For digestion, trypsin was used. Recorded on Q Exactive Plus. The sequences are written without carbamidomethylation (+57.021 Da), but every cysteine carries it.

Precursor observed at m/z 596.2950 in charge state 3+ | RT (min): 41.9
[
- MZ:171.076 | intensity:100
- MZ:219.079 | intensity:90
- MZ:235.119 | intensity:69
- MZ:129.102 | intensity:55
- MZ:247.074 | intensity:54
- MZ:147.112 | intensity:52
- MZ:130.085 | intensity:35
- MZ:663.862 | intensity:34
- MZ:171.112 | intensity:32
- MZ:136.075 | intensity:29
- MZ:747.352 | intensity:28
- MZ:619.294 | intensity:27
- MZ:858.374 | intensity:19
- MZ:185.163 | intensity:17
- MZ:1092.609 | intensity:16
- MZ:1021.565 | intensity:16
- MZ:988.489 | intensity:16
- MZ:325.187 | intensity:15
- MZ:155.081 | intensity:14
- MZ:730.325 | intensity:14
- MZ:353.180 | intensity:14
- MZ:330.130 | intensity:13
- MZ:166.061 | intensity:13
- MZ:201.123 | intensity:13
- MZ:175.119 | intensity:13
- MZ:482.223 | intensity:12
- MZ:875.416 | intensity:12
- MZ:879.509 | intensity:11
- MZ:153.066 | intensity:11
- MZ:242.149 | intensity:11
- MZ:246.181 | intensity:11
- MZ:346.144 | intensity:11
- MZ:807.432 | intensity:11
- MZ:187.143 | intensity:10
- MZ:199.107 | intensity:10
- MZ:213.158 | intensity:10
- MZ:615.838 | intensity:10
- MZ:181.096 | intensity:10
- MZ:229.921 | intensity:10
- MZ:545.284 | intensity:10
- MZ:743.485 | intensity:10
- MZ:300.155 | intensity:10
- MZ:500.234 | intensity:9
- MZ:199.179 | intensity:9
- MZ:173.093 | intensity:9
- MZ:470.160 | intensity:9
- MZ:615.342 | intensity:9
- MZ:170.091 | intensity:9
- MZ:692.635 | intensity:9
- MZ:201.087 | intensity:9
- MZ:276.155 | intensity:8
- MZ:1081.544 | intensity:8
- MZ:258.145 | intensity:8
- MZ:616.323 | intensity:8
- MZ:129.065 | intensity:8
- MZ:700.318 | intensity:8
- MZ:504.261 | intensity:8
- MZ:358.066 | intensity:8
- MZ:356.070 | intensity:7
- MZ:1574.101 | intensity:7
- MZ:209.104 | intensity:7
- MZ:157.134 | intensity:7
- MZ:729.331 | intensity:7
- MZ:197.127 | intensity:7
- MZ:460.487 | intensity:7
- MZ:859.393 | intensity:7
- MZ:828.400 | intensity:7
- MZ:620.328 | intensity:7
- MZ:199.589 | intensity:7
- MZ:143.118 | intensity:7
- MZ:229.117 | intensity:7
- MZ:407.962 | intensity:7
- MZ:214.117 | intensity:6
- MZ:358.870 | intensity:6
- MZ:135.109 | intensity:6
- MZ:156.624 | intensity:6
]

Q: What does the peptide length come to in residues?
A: Length: 16 residues.

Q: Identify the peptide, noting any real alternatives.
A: EAGLEAEVLQQDDIEK
How sure: 0.99
Not ruled out: none

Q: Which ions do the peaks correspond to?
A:
129.102: y1-H2O
147.112: y1
130.085: y1-NH3
747.352: y6
619.294: y5
858.374: y7-NH3
988.489: y8
730.325: y6-NH3
353.180: b4-H2O
330.130: int EAE
482.223: b5-H2O
875.416: y7
242.149: int AGL
300.155: int GLE
500.234: b5
173.093: a2
201.087: b2
276.155: y2
258.145: y2-H2O
700.318: b7
504.261: y4
729.331: y6-H2O